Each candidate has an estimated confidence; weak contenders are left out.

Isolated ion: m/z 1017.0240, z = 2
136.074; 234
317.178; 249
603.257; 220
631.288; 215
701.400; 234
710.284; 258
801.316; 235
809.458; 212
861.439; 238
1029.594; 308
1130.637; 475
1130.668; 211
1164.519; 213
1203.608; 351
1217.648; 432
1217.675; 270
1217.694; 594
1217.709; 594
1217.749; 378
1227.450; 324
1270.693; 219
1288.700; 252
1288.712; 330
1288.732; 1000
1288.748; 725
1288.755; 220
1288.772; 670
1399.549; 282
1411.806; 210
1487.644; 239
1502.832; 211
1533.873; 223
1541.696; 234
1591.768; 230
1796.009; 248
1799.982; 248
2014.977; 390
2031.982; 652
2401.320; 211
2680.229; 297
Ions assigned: 317.178 (y3), 701.400 (y6), 1029.594 (y9), 1130.668 (y10), 1217.694 (y11), 1288.712 (y12), 1502.832 (y14), 809.458 (y15++), 1270.693 (y12-H2O)
Assignment: DNWDTLASTLSKVREQLG - probable
Molecular formula: C87H141N25O31
Calculated mass: 2032.0225 Da
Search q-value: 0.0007
Source protein: Apolipoprotein A-I (APOA1, P15497)
Position in protein: 71-88
Neutral mass: 2032.033 Da
Stretches of unproven order: D1-W3, T5-L6, L10-K12, V13-E15, Q16-G18

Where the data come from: The material is from Homo sapiens. Recorded for this sample: run type: fraction series; strain: IHW09013; material: HLA-homozygous B lymphoblastoid cells; medium: RPMI with 15% fetal bovine serum and sodium pyruvate; extract: HLA-DQ-bound peptides (SPVL3 antibody affinity eluate); fraction: RP-HPLC fraction 27. No protease was added before measurement. Mass spectrometer: TripleTOF 5600.